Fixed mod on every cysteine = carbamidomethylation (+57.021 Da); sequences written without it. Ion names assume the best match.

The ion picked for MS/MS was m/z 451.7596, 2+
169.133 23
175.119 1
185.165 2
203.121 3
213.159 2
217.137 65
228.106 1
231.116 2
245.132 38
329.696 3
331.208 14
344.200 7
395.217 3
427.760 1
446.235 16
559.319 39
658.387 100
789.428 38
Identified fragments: 175.119 y1 | 331.208 y3 | 446.235 y4 | 559.319 y5 | 658.387 y6 | 329.696 y6^2+ | 789.428 y7 | 395.217 y7^2+ | 245.132 b2 | 344.200 b3 | 217.137 a2 | 185.165 internal-VL-28 | 203.121 internal-MV-28 | 213.159 internal-VL | 231.116 internal-MV
Likeliest peptide: IMVLDGVR - firm
PTMs: none; Intensity explained: 93%; Cleavages seen: 6 of 7; Protein match: Elongator complex protein 1 (elp1, O59704); Location: 673-680; Species: Schizosaccharomyces pombe; Order not shown by the fragments: G6-V7

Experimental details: Organism of origin: Schizosaccharomyces pombe. Experimental condition: strain: h- cwf28-TAP::KanMX4; genotype: Cwf28 C-terminally TAP-tagged; material: tandem affinity purification eluate from cells; treatment: bait: Cwf28-TAP; medium: YE + 5S, 32 °C; extract: tandem affinity purification, tryptic digest. Peptides were produced with trypsin as the protease. Measured on LTQ Orbitrap Elite (HCD).